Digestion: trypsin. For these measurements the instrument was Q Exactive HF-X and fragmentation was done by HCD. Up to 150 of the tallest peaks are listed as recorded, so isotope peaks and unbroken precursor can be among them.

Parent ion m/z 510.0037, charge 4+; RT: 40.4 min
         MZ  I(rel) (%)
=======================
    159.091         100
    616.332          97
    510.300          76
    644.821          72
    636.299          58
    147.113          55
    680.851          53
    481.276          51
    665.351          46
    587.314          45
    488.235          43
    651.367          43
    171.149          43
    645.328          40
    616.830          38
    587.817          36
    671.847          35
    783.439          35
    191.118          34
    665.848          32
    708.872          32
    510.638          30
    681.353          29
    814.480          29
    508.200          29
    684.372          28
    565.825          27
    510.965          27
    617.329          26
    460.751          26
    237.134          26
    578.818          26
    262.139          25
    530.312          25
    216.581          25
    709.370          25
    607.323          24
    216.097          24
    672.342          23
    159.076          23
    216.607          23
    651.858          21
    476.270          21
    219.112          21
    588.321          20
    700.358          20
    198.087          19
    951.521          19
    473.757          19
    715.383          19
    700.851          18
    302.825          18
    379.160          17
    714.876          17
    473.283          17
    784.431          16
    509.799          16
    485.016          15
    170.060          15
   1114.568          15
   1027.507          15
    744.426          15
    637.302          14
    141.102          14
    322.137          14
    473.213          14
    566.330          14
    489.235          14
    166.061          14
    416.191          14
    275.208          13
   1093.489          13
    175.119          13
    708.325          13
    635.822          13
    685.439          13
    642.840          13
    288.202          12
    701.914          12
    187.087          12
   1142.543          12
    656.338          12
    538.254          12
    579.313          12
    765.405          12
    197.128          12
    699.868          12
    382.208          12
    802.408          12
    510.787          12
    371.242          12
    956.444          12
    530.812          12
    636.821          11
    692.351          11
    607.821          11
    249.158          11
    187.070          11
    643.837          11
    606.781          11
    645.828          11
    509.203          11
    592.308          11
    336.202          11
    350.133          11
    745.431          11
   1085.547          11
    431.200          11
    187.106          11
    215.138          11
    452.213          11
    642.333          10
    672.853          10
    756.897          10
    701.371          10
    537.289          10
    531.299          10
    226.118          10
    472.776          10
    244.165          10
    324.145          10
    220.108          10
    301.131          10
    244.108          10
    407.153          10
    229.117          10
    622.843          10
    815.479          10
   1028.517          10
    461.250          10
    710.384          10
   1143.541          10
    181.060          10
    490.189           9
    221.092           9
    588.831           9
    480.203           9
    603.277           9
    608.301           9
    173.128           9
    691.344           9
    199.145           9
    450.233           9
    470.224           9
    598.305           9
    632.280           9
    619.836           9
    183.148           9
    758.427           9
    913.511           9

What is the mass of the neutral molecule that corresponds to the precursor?
Applying (m/z − 1.00728) × 4 yields 2035.986 Da.

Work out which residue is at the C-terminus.
K, lysine.

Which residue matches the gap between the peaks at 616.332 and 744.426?
The distance between the peaks is 128.094, which fits the residue mass of lysine (K), 128.095.

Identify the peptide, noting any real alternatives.
FAGSAGWEGTESLKKPEDK - 0.99

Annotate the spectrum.
147.11 y1; 159.09 imm W; 187.09 y3-18(2+); 191.12 a2; 198.09 internal AGS-18; 216.10 internal AGS; 219.11 b2; 262.14 y2; 416.19 b5-18; 470.22 y4-18; 472.78 y8(2+); 473.21 b6-18; 488.24 y4; 489.24 y4+i; 537.29 y9(2+); 578.82 y10-18(2+); 607.32 y11-18(2+); 607.82 y11-18(2+)+i; 616.33 y5; 671.85 y12-18(2+); 680.85 y12(2+); 681.35 y12(2+)+i; 744.43 y6; 745.43 y6+i; 802.41 y14(2+)

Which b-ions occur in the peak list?
b2.

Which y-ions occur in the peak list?
y1, y2, y4, y5, y6, y8, y9, y12 and y14.

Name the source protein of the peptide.
Protein Red (Ik, Q9Z1M8), residues 414 to 432.